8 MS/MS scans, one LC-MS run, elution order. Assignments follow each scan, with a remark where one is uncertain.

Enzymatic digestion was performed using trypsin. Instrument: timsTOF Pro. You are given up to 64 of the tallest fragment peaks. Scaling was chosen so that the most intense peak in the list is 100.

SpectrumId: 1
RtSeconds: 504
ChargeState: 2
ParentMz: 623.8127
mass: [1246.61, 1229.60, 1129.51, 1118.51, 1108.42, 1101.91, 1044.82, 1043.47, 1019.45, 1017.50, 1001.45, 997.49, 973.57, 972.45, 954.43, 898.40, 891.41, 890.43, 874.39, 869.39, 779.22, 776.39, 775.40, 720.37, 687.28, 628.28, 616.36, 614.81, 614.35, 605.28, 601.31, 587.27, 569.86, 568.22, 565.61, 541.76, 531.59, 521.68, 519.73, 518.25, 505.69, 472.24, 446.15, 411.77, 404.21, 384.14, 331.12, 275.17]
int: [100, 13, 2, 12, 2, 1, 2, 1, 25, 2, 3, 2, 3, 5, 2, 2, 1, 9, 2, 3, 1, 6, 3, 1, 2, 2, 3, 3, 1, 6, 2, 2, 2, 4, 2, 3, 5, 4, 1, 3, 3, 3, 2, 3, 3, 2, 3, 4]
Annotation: y3 +AGK (275.17); y4 +E (404.21); y6 +GG (518.25); y7 +S (605.28); y9 +GI (775.40); y10 +N[Deamidated] (890.43); y11 +E (1019.45); b4 (472.24); b10 (972.45); y11-H2O (1001.45); b10-H2O (954.43); b12-H2O++ (541.76); parent-H2O++ (614.81); int(SGGE) (331.12)
Top hit: KVEN[Deamidated]GISGGEAGK
Posterior probability: 0.99
Intensity explained: 27%
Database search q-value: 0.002

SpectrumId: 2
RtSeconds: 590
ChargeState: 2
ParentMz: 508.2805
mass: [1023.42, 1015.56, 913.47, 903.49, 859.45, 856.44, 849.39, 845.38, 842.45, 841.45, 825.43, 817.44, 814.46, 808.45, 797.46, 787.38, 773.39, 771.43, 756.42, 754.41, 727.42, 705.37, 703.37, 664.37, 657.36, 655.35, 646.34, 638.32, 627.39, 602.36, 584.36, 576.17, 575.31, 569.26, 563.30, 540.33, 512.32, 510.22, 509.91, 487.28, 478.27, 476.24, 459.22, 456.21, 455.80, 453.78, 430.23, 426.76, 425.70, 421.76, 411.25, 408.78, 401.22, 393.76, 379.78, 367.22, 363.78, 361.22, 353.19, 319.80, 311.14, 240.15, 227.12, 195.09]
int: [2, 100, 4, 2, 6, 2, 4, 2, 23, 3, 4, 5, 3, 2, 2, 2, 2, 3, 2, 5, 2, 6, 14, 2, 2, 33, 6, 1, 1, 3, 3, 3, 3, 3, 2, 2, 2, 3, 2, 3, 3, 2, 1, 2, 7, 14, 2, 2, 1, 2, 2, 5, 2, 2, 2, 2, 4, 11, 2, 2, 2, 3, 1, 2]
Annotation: y3 +VSR (361.22); y4 +D (476.24); y5 +V (575.31); y6 +A (646.34); y7 +G (703.37); b5 (540.33); b6 +D (655.35); b7 +V (754.41); b8 +S (841.45); y4-NH3 (459.22); y8-NH3 (842.45); b3-NH3 (353.19); b6-NH3 (638.32); parent (1015.56)
Top hit: [Carbamidomethyl]-VRGAVDVSR
Posterior probability: 0.70

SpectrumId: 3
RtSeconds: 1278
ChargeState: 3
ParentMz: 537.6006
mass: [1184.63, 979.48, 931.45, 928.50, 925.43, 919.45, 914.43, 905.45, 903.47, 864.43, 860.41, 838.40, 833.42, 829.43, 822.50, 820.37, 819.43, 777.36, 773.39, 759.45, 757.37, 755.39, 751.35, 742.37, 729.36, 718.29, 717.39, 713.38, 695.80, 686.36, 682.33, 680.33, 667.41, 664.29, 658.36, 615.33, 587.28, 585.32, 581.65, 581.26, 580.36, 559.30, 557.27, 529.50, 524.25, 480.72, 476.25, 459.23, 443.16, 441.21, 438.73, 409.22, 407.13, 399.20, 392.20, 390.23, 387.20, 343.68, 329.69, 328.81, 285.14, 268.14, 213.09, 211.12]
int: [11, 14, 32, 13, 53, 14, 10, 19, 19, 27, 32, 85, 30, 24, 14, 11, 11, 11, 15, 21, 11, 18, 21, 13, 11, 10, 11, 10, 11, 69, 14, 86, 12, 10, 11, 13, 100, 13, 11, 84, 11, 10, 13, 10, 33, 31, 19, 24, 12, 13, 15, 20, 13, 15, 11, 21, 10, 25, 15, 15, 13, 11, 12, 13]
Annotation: y3 +YAR (409.22); y4 +D (524.25); y5 +G (581.26); y6 +V (680.33); y8 +SA (838.40); y9 +S (925.43); b4 (459.23); b5 +Q (587.28); b6 +V (686.36); b6++ (343.68); b7 +S (773.39); b7++ (387.20); b8 +S (860.41); b9 +A (931.45); y3-NH3 (392.20); b2-NH3 (268.14); b5-H2O++ (285.14); b7-H2O (755.39); b9-NH3 (914.43); a6 (658.36)
Top hit: [Carbamidomethyl]-ARSSQVSSAVGDYAR
Posterior probability: 0.70

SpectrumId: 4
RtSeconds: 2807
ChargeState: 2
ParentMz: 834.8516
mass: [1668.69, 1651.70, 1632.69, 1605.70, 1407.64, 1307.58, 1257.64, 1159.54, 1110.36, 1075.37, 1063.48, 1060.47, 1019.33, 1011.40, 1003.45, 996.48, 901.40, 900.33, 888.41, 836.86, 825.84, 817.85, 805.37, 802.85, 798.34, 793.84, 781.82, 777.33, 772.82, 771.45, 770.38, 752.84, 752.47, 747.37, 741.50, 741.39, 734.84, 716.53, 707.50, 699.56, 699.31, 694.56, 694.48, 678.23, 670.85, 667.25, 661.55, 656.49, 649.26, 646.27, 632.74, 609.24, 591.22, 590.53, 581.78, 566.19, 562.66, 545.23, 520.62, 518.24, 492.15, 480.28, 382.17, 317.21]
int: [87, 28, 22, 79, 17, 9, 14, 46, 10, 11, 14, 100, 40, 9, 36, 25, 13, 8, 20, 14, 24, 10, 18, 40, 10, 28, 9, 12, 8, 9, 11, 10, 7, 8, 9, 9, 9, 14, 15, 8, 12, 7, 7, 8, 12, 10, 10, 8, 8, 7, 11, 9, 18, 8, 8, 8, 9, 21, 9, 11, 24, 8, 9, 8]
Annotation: y3 +GLK (317.21); y4 +Y (480.28); y6 +FN (741.39); y8 +DM[Oxidation] (1003.45); y9 +G (1060.47); y10 +V (1159.54); b6 (609.24); b10 (1075.37); y9-CH4SO (996.48); b5-H2O (492.15); b6-H2O (591.22); parent-CH4SO++ (802.85); parent-H2O++ (825.84); parent (1668.69)
Top hit: GGMTM[Dioxidation]VGDM[Oxidation]FNYGLK
Posterior probability: 0.70
Other possibilities: GGM[Dioxidation]TMVGDM[Oxidation]FNYGLK (confidence 0.20)

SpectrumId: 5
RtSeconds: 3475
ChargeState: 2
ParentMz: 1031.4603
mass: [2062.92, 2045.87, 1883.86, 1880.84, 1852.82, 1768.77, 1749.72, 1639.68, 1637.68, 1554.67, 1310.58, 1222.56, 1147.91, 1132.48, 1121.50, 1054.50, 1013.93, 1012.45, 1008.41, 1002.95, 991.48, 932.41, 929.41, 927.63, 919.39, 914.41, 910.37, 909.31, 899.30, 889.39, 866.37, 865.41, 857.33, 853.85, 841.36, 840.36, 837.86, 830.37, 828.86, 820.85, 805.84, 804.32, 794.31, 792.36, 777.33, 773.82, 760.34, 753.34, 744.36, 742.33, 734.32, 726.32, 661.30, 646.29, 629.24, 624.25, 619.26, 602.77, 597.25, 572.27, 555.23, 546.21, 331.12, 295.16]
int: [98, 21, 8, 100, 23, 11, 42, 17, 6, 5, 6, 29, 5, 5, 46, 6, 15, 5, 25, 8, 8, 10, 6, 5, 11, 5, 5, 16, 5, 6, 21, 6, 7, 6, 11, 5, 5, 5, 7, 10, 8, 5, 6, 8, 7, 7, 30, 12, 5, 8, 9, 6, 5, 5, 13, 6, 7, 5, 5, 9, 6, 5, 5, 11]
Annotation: y2 +LY (295.16); y6 (753.34); y7 +S (840.36); y9 +LT (1054.50); y16++ (929.41); y17++ +F (1002.95); b7 (794.31); b9 +DV (1008.41); b10 +L (1121.50); b11 +T (1222.56); b15 (1639.68); b17 +QL (1880.84); b11-H2O++ (602.77); b12-H2O++ (646.29); b16-H2O (1749.72); b17-NH3++ (932.41)
Top hit: GFESGRC[Carbamidomethyl]DVLTSDQSQLY
Posterior probability: 0.99
Intensity explained: 40%
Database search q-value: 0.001

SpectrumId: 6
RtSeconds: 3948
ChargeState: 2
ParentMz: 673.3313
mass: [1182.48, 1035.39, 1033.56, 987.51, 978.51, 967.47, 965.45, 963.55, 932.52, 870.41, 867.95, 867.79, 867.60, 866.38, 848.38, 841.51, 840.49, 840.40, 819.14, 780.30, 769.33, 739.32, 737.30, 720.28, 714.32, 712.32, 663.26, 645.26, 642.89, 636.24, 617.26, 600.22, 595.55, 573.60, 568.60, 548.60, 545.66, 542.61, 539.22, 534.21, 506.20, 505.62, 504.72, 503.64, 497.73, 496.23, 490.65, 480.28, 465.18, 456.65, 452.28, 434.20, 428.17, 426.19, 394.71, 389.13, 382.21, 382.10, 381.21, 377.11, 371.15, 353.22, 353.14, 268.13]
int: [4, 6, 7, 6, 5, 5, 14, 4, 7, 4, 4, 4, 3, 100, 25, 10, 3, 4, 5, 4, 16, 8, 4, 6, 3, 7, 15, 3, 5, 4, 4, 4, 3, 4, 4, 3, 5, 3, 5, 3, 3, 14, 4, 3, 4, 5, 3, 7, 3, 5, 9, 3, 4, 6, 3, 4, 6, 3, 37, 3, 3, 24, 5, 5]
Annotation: y4 (496.23); y6 +SE (712.32); y7 +G (769.33); y8 +P (866.38); y9 +V (965.45); b3 +LN[Ammonia-loss]G (268.13); b4 +L (381.21); b5 +V (480.28); y8-H2O (848.38); a4 (353.22); a5 (452.28); int(PGSE) (371.15); int(PGSEYE) (663.26)
Top hit: LN[Ammonia-loss]GLVPGSEYEGK
Posterior probability: 0.70

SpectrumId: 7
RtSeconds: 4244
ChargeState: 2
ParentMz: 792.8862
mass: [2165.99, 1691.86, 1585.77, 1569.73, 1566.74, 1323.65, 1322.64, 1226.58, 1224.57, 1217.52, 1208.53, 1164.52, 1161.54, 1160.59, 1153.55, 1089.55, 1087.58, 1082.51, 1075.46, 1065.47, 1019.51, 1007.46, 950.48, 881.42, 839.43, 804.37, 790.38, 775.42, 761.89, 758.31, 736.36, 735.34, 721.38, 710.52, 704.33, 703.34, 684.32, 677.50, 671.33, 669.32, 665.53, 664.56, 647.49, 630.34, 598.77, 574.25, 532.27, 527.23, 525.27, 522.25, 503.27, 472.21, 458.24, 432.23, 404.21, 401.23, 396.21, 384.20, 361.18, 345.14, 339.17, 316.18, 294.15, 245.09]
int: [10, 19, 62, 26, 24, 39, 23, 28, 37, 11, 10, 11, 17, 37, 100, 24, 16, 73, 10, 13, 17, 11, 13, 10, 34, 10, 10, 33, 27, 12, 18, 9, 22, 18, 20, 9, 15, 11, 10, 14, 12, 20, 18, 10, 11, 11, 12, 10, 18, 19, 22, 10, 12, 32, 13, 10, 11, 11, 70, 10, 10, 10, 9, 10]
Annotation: y2 +M[Oxidation]K (294.15); y5 +FDL (669.32); y7 +GL (839.43); y9 +NQ[Deamidated] (1082.51); y10 +A (1153.55); y11 +A (1224.57); y12 +V (1323.65); b4 (432.23); b5 +A (503.27); y9-NH3 (1065.47); y10-CH4SO (1089.55); y11-CH4SO (1160.59); b2-NH3 (245.09); b11-NH3 (1161.54)
Top hit: FNVAANQ[Deamidated]GLFDLM[Oxidation]K
Posterior probability: 0.55
Other possibilities: FNVAAN[Deamidated]QGLFDLM[Oxidation]K (confidence 0.45)

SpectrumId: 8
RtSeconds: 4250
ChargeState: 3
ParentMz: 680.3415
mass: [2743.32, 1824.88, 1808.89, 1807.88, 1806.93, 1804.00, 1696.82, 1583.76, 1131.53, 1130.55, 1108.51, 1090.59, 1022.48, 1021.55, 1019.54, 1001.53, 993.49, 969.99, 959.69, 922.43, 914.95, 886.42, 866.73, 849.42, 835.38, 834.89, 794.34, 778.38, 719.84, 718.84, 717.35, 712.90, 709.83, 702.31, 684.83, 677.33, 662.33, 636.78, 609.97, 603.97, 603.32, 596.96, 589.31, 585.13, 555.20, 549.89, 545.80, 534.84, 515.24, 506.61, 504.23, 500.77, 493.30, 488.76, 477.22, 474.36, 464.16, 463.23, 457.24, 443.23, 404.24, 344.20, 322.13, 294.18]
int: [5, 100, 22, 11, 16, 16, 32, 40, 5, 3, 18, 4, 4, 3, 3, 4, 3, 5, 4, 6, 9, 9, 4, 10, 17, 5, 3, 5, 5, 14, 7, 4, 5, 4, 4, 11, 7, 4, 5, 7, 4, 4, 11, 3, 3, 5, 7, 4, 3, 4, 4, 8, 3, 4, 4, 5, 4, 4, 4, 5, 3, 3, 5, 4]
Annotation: y2 +FK (294.18); y3 +Y (457.24); y5 +YG (677.33); y6 +T (778.38); y7 +G (835.38); y8 +S (922.43); y13++ (718.84); y14 +F (1583.76); y15 +L (1696.82); y16 +Q (1824.88); y13-H2O++ (709.83); y16-NH3 (1807.88); b9-H2O++ (500.77); y16-NH3 M+1 (1808.89)
Top hit: TIQLFGRN[Deamidated]SVSGTYGYFK
Posterior probability: 0.75